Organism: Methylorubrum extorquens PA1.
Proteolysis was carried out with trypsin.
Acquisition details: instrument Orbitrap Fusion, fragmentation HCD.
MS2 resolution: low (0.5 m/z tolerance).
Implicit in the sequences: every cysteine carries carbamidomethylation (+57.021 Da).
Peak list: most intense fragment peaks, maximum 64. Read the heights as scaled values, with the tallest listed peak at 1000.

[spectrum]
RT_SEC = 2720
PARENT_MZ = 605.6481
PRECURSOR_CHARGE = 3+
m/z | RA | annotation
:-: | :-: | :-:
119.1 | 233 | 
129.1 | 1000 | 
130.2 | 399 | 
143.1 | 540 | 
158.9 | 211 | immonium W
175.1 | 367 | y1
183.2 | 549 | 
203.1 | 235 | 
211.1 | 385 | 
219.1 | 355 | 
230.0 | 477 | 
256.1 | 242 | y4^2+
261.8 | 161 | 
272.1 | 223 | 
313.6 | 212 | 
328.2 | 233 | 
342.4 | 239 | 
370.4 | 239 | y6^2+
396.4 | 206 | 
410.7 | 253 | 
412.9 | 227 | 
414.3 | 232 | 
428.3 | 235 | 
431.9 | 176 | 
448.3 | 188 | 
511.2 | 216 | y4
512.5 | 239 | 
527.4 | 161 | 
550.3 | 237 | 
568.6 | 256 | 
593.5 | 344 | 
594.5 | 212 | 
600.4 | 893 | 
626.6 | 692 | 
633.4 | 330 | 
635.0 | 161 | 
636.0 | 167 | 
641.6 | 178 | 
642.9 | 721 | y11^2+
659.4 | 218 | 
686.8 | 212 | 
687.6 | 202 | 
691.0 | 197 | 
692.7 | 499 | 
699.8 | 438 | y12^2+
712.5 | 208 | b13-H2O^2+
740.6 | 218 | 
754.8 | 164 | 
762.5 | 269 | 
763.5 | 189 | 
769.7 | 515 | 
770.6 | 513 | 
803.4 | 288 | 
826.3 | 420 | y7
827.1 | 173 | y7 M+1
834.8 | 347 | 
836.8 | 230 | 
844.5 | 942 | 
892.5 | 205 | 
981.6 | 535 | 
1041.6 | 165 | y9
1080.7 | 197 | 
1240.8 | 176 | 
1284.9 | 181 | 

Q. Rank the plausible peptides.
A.
1) KFAALWGTNSIDHQAR (0.99)